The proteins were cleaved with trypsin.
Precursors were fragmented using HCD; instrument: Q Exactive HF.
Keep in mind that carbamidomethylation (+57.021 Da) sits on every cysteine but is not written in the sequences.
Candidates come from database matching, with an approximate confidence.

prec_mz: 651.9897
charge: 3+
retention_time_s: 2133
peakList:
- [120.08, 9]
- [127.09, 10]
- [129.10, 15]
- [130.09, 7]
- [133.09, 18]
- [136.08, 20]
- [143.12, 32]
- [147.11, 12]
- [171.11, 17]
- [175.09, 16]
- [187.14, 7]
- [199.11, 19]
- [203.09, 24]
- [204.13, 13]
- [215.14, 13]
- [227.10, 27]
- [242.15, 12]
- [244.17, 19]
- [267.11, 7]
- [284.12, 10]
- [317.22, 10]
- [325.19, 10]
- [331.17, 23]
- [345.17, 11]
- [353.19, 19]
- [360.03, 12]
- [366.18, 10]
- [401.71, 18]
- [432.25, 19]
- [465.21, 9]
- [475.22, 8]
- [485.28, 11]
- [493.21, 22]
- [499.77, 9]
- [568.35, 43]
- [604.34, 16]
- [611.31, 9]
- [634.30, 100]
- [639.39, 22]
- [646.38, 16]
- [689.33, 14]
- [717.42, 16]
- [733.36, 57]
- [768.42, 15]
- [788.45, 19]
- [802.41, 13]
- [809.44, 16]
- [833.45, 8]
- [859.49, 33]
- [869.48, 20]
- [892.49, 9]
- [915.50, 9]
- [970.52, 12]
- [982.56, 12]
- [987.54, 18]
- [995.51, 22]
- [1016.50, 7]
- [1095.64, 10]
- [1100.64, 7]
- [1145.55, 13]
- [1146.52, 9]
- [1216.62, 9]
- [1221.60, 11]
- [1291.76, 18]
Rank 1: SFRQDVPEGEYTIDLGK [99%]
Monoisotopic mass: 1952.9480 Da | Explained intensity: 33% | Order not fixed by the main ion series: S1-D5, P7-E8, T12-I13
Annotation:
- 120.08: imm. F
- 129.10: y1-H2O
- 130.09: y1-NH3
- 136.08: imm. Y
- 147.11: y1
- 204.13: y2
- 284.12: int. PEG
- 317.22: y3
- 432.25: y4
- 611.31: y11++
- 634.30: b5
- 646.38: y6
- 733.36: b6
- 809.44: y7
- 995.51: y9
- 1016.50: b9
- 1221.60: y11